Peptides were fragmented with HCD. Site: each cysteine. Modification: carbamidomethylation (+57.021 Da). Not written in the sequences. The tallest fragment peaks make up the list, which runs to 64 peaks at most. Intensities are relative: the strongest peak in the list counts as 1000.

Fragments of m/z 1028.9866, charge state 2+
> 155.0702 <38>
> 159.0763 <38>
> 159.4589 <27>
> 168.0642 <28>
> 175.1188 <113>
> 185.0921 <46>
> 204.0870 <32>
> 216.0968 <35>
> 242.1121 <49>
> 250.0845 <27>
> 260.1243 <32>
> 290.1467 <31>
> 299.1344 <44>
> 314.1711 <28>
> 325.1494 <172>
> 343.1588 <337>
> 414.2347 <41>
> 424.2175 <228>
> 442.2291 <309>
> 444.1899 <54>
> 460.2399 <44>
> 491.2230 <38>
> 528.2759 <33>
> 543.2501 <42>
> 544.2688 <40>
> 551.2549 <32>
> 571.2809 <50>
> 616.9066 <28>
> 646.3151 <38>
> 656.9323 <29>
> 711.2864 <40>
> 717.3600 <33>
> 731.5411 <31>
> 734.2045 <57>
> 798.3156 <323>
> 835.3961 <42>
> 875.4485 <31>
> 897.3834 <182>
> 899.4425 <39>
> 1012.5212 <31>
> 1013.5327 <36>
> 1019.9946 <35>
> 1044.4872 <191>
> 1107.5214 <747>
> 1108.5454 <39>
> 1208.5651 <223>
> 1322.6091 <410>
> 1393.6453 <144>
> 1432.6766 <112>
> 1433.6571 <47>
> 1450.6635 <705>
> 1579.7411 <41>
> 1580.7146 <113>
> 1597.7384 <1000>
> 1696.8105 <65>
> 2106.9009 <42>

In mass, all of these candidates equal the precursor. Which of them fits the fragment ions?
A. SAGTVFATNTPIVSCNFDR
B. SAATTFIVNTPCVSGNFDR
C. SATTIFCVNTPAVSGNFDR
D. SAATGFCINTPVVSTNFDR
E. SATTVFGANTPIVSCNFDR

Answer: E
Per candidate, the matched b and y ions number 11 for A, 4 for B, 7 for C, 5 for D and 17 for E.

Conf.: 0.99
Marked peaks: 1597.74 y14, 1107.52 y9, 1450.66 y13, 1322.61 y11, 343.16 b4-H2O, 798.32 y6, 442.23 b5-H2O, 1208.57 y10, 897.38 y7, 1393.65 y12, 175.12 y1, 1580.71 y14-NH3, 1432.68 y13-H2O, 1696.81 y15, 242.11 b3-H2O, 1433.66 y13-NH3, 460.24 b5, 1579.74 y14-H2O, 711.29 y5, 899.44 y16²⁺, 646.32 b7-H2O, 159.08 b2, 1019.99 parent-H2O²⁺, 216.10 internal NT, 717.36 b8-H2O, 260.12 b3, 551.25 y4, 290.15 y2